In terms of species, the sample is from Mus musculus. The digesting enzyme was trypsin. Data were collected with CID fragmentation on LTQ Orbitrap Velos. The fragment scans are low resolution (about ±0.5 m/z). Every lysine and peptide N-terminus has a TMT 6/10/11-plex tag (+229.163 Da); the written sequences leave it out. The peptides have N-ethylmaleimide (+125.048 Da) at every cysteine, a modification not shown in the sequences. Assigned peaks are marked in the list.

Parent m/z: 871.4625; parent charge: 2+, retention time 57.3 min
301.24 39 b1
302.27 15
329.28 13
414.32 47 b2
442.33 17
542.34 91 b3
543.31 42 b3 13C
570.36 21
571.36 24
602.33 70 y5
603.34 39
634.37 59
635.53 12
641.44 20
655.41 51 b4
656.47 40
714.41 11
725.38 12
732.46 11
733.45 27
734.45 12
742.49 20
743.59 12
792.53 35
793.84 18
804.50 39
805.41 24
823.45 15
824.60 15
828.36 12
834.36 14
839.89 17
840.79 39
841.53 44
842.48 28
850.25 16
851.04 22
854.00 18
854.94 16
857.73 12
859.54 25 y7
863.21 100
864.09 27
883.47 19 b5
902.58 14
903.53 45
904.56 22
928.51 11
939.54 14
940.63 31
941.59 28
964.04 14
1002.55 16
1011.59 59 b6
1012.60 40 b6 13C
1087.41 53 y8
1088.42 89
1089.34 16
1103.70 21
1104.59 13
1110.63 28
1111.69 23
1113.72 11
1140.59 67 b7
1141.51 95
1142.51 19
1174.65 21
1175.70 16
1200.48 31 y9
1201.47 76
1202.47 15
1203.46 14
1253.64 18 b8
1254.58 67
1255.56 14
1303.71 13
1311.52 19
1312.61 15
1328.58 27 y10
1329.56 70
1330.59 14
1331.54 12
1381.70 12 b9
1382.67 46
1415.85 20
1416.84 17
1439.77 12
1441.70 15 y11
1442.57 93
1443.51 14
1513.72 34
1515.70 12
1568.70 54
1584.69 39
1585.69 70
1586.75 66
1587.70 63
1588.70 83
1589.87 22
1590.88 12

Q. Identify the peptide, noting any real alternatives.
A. ALQICQEIQGER
Estimated confidence: firm

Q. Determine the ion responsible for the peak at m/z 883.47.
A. m/z 883.47 is labelled b5, which refers to the first 5 residues (ALQIC), charge 1+.

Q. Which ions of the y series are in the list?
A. y5, y7, y8, y9, y10 and y11.

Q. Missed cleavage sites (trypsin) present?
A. Zero.